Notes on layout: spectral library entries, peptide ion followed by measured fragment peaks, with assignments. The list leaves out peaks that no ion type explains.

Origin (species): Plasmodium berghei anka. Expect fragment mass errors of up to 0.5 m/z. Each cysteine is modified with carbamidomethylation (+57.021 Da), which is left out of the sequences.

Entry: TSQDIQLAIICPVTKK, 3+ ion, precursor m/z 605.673
147.12/13 [y(1)], 161.13/45 [a(2)], 189.12/28 [b(2) or y(3)++], 275.22/16 [y(2)], 366.66/12 [y(6)++], 376.21/29 [y(3)], 432.11/17 [b(4)], 458.18/14 [y(4)-NH3],
515.37/13 [y(9)++], 545.23/17 [b(5)], 572.27/100 [y(5)], 573.27/38 [y(5) M+1], 655.19/14 [b(6)-H2O], 673.22/23 [b(6)], 674.17/12 [b(6) M+1], 732.30/70 [y(6)],
733.30/34 [y(6) M+1], 750.09/21 [y(13)++], 786.29/16 [b(7)], 839.35/12 [b(8)-H2O], 845.37/80 [y(7)], 846.35/42 [y(7) M+1], 857.49/24 [y(15)++ or b(8)], 958.42/66 [y(8)],
959.42/45 [y(8) M+1], 1029.49/76 [y(9)], 1030.44/49 [y(9) M+1], 1142.50/35 [y(10)], 1143.48/28 [y(10) M+1], 1270.51/16 [y(11)]
Chance of being right: 0.99

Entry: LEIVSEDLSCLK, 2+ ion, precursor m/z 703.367
147.15/11 [y(1)], 215.18/52 [a(2)], 243.09/100 [b(2)], 260.17/6 [y(2)], 356.20/26 [b(3)], 357.10/5 [b(3) M+1], 420.14/14 [y(3)], 427.14/6 [a(4)],
507.17/23 [y(4)], 620.21/17 [y(5)], 735.25/18 [y(6)], 786.33/7 [b(7)], 864.24/11 [y(7)], 933.32/5 [y(8)-H2O], 951.30/84 [y(8)], 952.30/18 [y(8) M+1],
1050.36/48 [y(9)], 1051.37/12 [y(9) M+1], 1163.38/31 [y(10)], 1164.40/9 [y(10) M+1], 1292.48/6 [y(11)]
Chance of being right: 0.99

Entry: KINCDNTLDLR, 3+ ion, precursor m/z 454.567
175.12/45 [y(1)], 288.12/100 [y(2)], 356.33/18 [b(3)], 373.18/15 [b(6)++], 403.20/58 [y(3)], 423.99/14 [y(7)++ or b(7)++], 516.16/33 [y(4) or b(4)], 617.13/14 [y(5) or y(10)++],
745.24/13 [b(6)]
Chance of being right: 0.99

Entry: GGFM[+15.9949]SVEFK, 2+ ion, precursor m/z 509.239
115.11/4 [b(2)], 120.16/100 [immonium F], 129.07/25 [y(1)-H2O], 147.12/24 [y(1)], 244.17/12 [b(3)-H2O], 262.10/16 [b(3)], 276.18/5 [y(2)-H2O], 294.17/31 [y(2)],
391.17/4 [b(4)-H2O], 405.20/13 [y(3)-H2O], 409.11/4 [b(4)], 423.17/12 [y(3)], 522.24/7 [y(4)], 577.17/4 [b(6)-H2O], 591.20/7 [y(5)-H2O], 609.29/40 [y(5)],
610.26/9 [y(5) M+1], 756.31/32 [y(6)], 757.32/7 [y(6) M+1]
Chance of being right: 0.99

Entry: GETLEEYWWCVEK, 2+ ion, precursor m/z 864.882
147.14/16 [y(1)], 169.04/16 [b(2)-H2O], 187.14/100 [b(2)], 270.14/60 [b(3)-H2O], 276.18/17 [y(2)], 288.20/63 [b(3)], 373.11/21 [a(4)], 375.22/82 [y(3)],
383.16/18 [b(4)-H2O], 512.18/15 [b(5)-H2O], 535.25/81 [y(4)], 536.16/17 [y(4) M+1], 721.27/71 [y(5)], 722.20/16 [y(5) M+1], 907.35/47 [y(6)], 908.26/16 [y(6) M+1],
1070.39/45 [y(7)], 1199.48/47 [y(8)], 1328.54/64 [y(9)], 1329.52/17 [y(9) M+1]
Chance of being right: 0.99

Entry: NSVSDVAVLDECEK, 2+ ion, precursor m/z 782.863
147.05/27 [y(1)], 174.10/39 [a(2)], 184.13/20 [b(2)-H2O], 202.10/58 [b(2)], 276.17/16 [y(2)], 283.10/54 [b(3)-H2O], 301.17/61 [b(3)], 371.17/23 [b(4)-NH3],
436.18/53 [y(3)], 437.18/15 [y(3) M+1], 485.20/14 [b(5)-H2O], 547.18/20 [y(4)-H2O], 565.22/58 [y(4)], 662.16/16 [y(5)-H2O], 680.20/62 [y(5)], 793.25/82 [y(6)],
892.33/61 [y(7)], 893.37/14 [y(7) M+1], 963.32/100 [y(8)], 964.28/19 [y(8) M+1], 1062.42/29 [y(9)], 1177.56/32 [y(10)], 1264.53/92 [y(11)], 1265.49/17 [y(11) M+1],
1363.65/21 [y(12)]
Chance of being right: 0.99